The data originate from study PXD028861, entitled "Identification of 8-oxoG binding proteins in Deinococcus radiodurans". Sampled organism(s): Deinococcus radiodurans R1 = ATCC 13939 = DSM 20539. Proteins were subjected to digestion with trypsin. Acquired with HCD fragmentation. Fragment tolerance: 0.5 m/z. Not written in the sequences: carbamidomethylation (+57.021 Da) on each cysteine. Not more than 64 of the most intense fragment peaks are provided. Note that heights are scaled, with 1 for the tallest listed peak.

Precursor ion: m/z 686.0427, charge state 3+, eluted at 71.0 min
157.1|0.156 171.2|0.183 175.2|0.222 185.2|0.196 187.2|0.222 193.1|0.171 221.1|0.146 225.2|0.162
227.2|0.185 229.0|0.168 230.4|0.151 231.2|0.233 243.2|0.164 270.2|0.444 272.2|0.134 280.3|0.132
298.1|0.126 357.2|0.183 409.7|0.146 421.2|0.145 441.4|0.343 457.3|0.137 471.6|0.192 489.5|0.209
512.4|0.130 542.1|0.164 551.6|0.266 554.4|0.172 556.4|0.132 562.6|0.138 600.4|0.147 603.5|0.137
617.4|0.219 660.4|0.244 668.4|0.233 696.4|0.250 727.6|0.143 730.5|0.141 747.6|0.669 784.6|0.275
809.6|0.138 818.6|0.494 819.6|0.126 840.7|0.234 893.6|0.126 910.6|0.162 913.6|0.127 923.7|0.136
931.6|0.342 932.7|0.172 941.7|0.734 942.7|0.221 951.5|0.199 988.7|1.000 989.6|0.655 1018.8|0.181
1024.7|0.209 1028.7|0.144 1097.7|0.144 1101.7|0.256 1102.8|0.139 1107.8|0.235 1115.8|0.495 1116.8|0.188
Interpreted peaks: {"175.2": "y_1", "603.5": "y_5", "660.4": "y_6", "747.6": "y_7", "818.6": "y_8", "931.6": "y_9", "1018.8": "y_10", "1115.8": "y_11", "229.0": "b_4(2+)", "840.7": "b_8", "421.2": "b_8(2+)", "471.6": "b_9(2+)", "272.2": "y_2-17", "730.5": "y_7-17", "923.7": "b_9-18", "1107.8": "b_11-18", "554.4": "b_11-18(2+)", "727.6": "b_7 or b_15(2+)", "941.7": "b_19(2+) or b_9", "819.6": "y_8 iso1", "932.7": "y_9 iso1", "1116.8": "y_11 iso1"}
Peptide matches: {"RGELIGTLTPSLASGTNVNR": "99%"}
Mods: none
Molecular formula: C86H150N28O30
Theoretical neutral mass: 2055.1073 Da
Error: -0.5 ppm
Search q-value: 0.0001
Protein match: peptidoglycan glycosyltransferase (DR_0479, Q9RX36)
Residues: 97-116
Taxon: Deinococcus radiodurans
Measured neutral mass: 2055.106 Da
Order not shown by the fragments: R1-L4, I5-L8, T16-N19